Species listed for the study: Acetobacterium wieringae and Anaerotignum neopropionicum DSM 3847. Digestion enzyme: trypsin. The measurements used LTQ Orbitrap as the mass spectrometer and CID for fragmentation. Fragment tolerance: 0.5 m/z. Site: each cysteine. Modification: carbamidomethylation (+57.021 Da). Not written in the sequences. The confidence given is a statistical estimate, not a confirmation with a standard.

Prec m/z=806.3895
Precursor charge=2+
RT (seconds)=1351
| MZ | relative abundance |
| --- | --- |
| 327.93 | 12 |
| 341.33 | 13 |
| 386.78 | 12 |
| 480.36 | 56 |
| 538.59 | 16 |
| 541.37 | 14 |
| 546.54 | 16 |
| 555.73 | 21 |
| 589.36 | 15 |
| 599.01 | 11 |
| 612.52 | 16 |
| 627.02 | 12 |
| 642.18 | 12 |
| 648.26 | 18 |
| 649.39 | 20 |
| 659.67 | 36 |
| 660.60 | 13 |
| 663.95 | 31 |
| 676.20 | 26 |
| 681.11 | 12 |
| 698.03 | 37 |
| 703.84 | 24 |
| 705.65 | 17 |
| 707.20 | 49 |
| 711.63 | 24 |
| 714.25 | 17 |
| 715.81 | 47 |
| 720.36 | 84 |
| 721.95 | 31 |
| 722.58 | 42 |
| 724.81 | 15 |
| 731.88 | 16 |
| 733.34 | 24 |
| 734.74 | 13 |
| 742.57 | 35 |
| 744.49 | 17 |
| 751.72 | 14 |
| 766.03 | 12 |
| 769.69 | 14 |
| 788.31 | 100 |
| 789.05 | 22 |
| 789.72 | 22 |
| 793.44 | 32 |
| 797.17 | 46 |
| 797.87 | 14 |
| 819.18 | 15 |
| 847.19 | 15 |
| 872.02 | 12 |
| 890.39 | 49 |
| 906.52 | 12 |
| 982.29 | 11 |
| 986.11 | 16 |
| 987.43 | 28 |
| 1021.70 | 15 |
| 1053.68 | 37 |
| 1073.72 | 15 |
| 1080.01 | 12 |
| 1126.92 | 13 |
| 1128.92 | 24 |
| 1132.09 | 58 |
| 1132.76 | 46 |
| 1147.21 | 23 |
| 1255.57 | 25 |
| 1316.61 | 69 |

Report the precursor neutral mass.
A neutral mass of 1610.764 Da follows from (m/z − 1.00728) × 2.

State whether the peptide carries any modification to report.
Yes. What should be reported: oxidation on M7.

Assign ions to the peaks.
y5 at 480.36; y7 at 722.58; y8 at 793.44; y9 at 906.52; y10 at 1053.68; y12 at 1255.57; y13^2 at 663.95; y14^2 at 720.36; b9 at 890.39; b11 at 1132.76; b13 at 1316.61; b6-H2O at 541.37; b10-NH3 at 987.43; p-H2O^2 at 797.17

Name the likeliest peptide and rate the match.
TALASDM(+15.99)LANKPSGGY 99%

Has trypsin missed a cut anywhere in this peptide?
None present.

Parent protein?
Clostridial hydrophobic W (FXB42_00070, A0A5D0WVC5, Acetobacterium wieringae), residues 477 to 492.

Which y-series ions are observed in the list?
y5, y7, y8, y9, y10, y12, y13 and y14.

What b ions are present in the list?
b9, b11 and b13.